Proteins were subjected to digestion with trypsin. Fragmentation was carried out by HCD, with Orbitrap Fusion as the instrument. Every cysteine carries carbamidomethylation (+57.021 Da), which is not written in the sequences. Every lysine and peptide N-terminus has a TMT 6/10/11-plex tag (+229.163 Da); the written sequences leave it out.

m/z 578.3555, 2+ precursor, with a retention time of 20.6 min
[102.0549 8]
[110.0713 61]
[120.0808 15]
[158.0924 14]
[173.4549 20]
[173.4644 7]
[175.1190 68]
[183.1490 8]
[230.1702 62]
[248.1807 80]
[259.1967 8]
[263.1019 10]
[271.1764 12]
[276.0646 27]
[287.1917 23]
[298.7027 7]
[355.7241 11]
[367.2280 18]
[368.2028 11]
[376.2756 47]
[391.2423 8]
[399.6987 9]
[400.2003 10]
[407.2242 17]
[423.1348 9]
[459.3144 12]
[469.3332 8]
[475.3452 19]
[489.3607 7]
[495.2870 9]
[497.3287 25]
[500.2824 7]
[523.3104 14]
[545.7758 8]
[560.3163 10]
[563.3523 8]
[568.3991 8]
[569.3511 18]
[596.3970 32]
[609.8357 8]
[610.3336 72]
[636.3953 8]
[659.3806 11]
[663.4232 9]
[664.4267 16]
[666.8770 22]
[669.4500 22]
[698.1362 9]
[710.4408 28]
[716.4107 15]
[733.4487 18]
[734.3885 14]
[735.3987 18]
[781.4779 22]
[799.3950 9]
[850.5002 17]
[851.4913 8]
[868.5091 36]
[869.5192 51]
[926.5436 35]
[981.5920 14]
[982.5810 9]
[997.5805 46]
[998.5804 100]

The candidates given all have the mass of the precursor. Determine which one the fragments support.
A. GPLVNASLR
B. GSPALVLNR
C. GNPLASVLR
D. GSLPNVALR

Candidate A: GPLVNASLR. Matching the b and y ions to the spectrum gives 11 for A, 4 for B, 5 for C and 5 for D.

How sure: 99%
Peak identities:
y1-NH3+	158.0924
y1+	175.1190
tag ion	230.1702
a1+	259.1967
y2-NH3+	271.1764
b1+	287.1917
a3+	469.3332
b3+	497.3287
y5+	560.3163
a4+	568.3991
parent-H2O++	569.3511
b4+	596.3970
y6+	659.3806
b5+	710.4408
b6+	781.4779
b7-H2O+	850.5002
b7+	868.5091
y8+	869.5192
b8+	981.5920